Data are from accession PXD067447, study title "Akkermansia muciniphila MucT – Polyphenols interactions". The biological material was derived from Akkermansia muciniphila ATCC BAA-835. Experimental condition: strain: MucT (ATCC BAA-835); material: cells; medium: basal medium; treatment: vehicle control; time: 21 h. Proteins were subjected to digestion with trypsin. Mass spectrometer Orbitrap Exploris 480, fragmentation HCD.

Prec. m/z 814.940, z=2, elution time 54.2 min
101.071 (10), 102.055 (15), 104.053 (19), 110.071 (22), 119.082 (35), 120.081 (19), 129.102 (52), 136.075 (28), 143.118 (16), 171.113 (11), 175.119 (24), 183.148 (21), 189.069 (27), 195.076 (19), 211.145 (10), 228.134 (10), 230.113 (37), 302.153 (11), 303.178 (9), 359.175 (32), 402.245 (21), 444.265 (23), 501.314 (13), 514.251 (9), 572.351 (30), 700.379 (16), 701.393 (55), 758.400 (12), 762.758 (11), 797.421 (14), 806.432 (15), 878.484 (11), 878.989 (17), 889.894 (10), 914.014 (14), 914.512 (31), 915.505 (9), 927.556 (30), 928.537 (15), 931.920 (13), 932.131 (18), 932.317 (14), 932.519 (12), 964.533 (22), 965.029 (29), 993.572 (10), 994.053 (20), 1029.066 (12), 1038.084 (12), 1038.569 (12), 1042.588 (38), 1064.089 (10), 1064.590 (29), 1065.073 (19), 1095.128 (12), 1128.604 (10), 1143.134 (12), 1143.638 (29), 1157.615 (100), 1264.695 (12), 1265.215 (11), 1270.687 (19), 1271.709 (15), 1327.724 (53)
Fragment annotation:
  175.119 y1 +R
  303.178 y2 +Q
  402.245 y3 +V
  501.314 y4 +V
  572.351 y5 +A
  701.393 y6 +E
  927.556 y8 +IL
  1042.588 y9 +D
  1157.615 y10 +D
  1270.687 y11 +I
  1327.724 y12 +G
  189.069 b2 +MG
  302.153 b3 +I
  359.175 b4 +G
  228.134 internal-GIG
  101.071 Q immonium
  102.055 E immonium
  104.053 M immonium
Likeliest peptide: MGIGIDDILEAVVQR (confidence 99%)
Modifications: none | Molecular formula: C70H121N19O23S | Intensity explained: 39% | Protein's organism: Akkermansia muciniphila | Observed mass: 1627.865 Da | Order not shown by the fragments: M1-G2